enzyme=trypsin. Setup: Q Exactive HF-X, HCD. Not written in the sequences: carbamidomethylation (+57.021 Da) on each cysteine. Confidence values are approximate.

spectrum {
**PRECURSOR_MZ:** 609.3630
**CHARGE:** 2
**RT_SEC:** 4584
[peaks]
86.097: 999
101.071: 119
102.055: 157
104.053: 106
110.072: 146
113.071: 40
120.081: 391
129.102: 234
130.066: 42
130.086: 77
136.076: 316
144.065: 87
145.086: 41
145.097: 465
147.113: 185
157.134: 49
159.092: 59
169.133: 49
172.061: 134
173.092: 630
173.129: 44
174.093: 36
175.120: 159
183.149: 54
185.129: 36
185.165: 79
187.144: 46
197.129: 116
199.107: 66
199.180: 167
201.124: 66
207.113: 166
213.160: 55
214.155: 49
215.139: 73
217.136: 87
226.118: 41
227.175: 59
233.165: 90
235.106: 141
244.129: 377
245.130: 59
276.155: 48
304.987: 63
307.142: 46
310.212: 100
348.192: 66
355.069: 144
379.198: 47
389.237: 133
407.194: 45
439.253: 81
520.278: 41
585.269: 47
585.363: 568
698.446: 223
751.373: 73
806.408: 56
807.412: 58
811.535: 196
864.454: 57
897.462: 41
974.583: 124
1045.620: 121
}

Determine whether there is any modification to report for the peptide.
None.

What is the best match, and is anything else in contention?
TAAYLIPVLEK - 0.99

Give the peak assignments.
[(147.113, "y1"), (276.155, "y2"), (389.237, "y3"), (585.363, "y5"), (698.446, "y6"), (811.535, "y7"), (974.583, "y8"), (1045.620, "y9"), (173.092, "b2"), (244.129, "b3"), (407.194, "b4"), (520.278, "b5"), (129.102, "y1-18"), (130.086, "y1-17"), (226.118, "b3-18"), (145.097, "a2"), (379.198, "a4"), (169.133, "internal PV-28"), (185.165, "internal VL-28"), (197.129, "internal PV"), (199.180, "internal LI-28"), (207.113, "internal AY-28"), (213.160, "internal VL"), (227.175, "internal LI"), (235.106, "internal AY"), (310.212, "internal IPV"), (348.192, "internal AYL"), (439.253, "internal PVLE"), (86.097, "imm. L/I"), (102.055, "imm. E"), (136.076, "imm. Y")]

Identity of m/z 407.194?
That's b4 at m/z 407.194, in other words the first 4 residues (TAAY), charge 1+.

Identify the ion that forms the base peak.
The peak at m/z 86.097 belongs to imm. L/I, i.e. the immonium ion of leucine or isoleucine.

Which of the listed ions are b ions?
b2, b3, b4 and b5.

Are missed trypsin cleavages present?
No.